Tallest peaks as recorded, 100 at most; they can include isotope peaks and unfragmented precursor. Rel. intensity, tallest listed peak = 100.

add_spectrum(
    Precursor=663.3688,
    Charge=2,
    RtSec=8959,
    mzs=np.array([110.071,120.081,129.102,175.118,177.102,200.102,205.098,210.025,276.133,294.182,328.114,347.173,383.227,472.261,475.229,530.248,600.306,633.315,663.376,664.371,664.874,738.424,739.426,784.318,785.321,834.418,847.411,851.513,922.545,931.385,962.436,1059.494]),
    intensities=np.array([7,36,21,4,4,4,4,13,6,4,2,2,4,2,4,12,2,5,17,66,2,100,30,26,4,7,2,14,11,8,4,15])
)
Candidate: GFAQALPGLPAGAR (strong, 90%)
Modified residues: none
Monoisotopic mass: 1324.7252 Da
Intensity explained: 50%
Protein: Glycosyl transferase (PP_4943, Q88D84)
Position in protein: 216-229
Organism: Pseudomonas putida
Interpreted peaks:
120.081: imm F
175.118: y1
177.102: a2
200.102: internal-AQ
205.098: b2
276.133: b3
347.173: internal-FAQ
475.229: b5
738.424: y8
739.426: y8 M+1
851.513: y9
922.545: y10
Likely also present: DRAGGPDDFPDDVEELSR (3+, m/z 663.96): y5 633.315, b8 784.318, y7 847.411, b9 931.385, y8 962.436, y9 1059.494

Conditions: The sample was prepared from Pseudomonas putida KT2440. The digest was prepared with trypsin. What were the spectra measured on? LTQ Orbitrap XL.